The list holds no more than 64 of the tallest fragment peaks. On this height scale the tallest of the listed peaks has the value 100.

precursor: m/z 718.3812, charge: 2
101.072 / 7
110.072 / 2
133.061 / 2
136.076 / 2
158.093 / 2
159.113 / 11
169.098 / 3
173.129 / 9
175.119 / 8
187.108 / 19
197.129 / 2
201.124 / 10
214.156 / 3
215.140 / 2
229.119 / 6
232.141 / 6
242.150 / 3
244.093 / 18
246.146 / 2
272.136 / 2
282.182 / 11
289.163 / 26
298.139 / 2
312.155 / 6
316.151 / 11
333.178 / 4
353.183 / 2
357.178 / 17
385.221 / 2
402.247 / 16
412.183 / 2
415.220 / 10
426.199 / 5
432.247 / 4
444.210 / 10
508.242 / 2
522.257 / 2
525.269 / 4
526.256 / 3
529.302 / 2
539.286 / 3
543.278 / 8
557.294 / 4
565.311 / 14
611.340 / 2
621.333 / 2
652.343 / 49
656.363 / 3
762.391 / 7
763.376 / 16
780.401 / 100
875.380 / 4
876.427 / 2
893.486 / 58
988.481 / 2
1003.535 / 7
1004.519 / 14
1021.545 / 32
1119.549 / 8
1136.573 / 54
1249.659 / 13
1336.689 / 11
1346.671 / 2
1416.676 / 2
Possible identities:
  VSLDQIQSYLGGR	99%
Modifications: none
Monoisotopic mass: 1434.7467 Da
Precursor mass error: +0.8 ppm
Bond coverage: 12 of 12
From protein: Glycine--tRNA ligase (glyQS, A0ABY3Z8X4)
Position in protein: 444-456
Observed mass: 1434.748 Da
Stretches of unproven order: none
Peak labels: 175.119 -> y1, 232.141 -> y2, 289.163 -> y3, 402.247 -> y4, 565.311 -> y5, 652.343 -> y6, 780.401 -> y7, 893.486 -> y8, 1021.545 -> y9, 1136.573 -> y10, 1249.659 -> y11, 1336.689 -> y12, 187.108 -> b2, 415.220 -> b4, 543.278 -> b5, 656.363 -> b6, 158.093 -> y1-NH3, 272.136 -> y3-NH3, 385.221 -> y4-NH3, 762.391 -> y7-H2O, 763.376 -> y7-NH3, 1003.535 -> y9-H2O, 1004.519 -> y9-NH3, 1119.549 -> y10-NH3, 169.098 -> b2-H2O, 282.182 -> b3-H2O, 525.269 -> b5-H2O, 526.256 -> b5-NH3, 159.113 -> a2, 173.129 -> internal SL-CO, 201.124 -> internal SL, 214.156 -> internal QI-CO, 229.119 -> internal LD, 242.150 -> internal QI, 244.093 -> internal DQ, 298.139 -> internal SLD-H2O, 316.151 -> internal SLD, 357.178 -> internal LDQ, 444.210 -> internal SLDQ, 101.072 -> imm. Q, 136.076 -> imm. Y

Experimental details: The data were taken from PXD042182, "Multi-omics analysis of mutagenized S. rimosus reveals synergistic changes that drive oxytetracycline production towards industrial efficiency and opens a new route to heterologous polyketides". The biological source of the sample is Streptomyces rimosus subsp. rimosus. Sample details: material: cells. Digestion of the proteins employed trypsin. Note that the instrument was Q Exactive HF. The peak lists were processed by MaxQuant, which moves fragments of known charge to their 1+ m/z.